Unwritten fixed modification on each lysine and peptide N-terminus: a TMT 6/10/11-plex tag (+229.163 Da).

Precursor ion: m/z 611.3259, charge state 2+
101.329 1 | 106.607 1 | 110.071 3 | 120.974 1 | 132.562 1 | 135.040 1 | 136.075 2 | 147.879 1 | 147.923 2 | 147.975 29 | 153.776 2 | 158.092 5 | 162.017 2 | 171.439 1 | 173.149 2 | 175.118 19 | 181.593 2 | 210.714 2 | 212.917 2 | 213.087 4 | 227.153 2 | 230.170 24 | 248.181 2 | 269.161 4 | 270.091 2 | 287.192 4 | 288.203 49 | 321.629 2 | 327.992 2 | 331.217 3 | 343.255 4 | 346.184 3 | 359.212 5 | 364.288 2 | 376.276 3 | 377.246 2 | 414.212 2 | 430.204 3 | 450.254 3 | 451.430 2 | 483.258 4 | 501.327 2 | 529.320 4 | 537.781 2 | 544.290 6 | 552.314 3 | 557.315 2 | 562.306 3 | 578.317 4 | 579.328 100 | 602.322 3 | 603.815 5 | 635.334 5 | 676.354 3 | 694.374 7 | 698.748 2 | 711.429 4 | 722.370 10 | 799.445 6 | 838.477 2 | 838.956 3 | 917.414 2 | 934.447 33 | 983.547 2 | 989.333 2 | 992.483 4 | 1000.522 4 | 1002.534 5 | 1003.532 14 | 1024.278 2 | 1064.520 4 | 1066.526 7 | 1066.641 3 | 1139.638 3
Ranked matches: {"GYQGSPDLR": "near certain, 99%"}
Elemental formula: C50[13C]4H85N14[15N]O17; Calculated mass: 1220.6352 Da; Precursor mass error: +1.6 ppm; Order not shown by the fragments: P6-D7
Peak labels: 136.075 -> imm. Y, 158.092 -> y1-NH3, 175.118 -> y1, 230.170 -> whole tag, 287.192 -> b1, 288.203 -> y2, 450.254 -> b2, 483.258 -> y4-NH3, 578.317 -> b3, 602.322 -> prec-H2O^2, 635.334 -> b4, 694.374 -> a5, 722.370 -> b5, 917.414 -> b7-NH3, 934.447 -> b7

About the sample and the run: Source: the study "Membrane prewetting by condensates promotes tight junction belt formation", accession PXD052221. The biological material was derived from Canis lupus familiaris. Recorded for this sample: strain: MDCK-II. Enzymatic digestion was performed using trypsin. The measurements were made on Orbitrap Fusion Lumos.